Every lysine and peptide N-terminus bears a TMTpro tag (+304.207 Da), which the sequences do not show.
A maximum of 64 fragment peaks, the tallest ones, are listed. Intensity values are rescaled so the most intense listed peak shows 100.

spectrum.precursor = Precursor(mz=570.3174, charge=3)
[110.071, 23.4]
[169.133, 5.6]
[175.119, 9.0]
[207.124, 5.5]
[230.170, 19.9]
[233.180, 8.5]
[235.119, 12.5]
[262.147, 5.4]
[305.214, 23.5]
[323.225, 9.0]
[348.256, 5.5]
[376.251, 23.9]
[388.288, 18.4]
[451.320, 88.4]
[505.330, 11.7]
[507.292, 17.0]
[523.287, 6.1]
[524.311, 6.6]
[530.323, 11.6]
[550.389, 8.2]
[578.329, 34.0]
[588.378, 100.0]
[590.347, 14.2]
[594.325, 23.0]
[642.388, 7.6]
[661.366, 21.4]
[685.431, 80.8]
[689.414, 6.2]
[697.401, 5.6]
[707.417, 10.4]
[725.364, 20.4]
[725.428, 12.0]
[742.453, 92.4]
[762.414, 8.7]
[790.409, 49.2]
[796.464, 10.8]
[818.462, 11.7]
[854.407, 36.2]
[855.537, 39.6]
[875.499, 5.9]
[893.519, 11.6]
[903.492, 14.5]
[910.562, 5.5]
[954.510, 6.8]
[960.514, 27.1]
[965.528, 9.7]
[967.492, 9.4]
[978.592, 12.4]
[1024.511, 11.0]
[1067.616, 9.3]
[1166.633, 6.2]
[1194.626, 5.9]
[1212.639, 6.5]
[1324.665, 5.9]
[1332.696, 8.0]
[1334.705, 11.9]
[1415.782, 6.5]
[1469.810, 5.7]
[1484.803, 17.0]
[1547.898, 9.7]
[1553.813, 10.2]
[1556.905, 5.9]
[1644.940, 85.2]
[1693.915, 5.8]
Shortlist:
- AM[Oxidation]AMELGPHK (75%)
- AMAM[Oxidation]ELGPHK (25%)
Localization is not certain.
From protein: Carbonyl reductase [NADPH] 2 (Cbr2, P08074); Taxon: Mus musculus; Observed mass: 1707.930 Da
Matched peaks (best match): 451.32 (y1), 588.38 (y2), 685.43 (y3), 742.45 (y4), 855.54 (y5), 376.25 (b1), 523.29 (b2), 594.33 (b3), 725.36 (b4), 854.41 (b5), 967.49 (b6), 1024.51 (b7), 725.43 (y4-NH3), 530.32 (b3-CH4SO), 661.37 (b4-CH4SO), 790.41 (b5-CH4SO), 903.49 (b6-CH4SO), 960.51 (b7-CH4SO), 1194.63 (b9-CH4SO), 348.26 (a1), 207.12 (int PH-CO), 235.12 (int PH), 110.07 (immonium H), 305.21 (whole tag)

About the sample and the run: Sample organism: Mus musculus. Sample details: strain: C57BL/6J; genotype: wild type; mixed in run: ages 6, 15, 24 and 30 months. Protease for the digest: trypsin. The measurements were made on Orbitrap Fusion Lumos.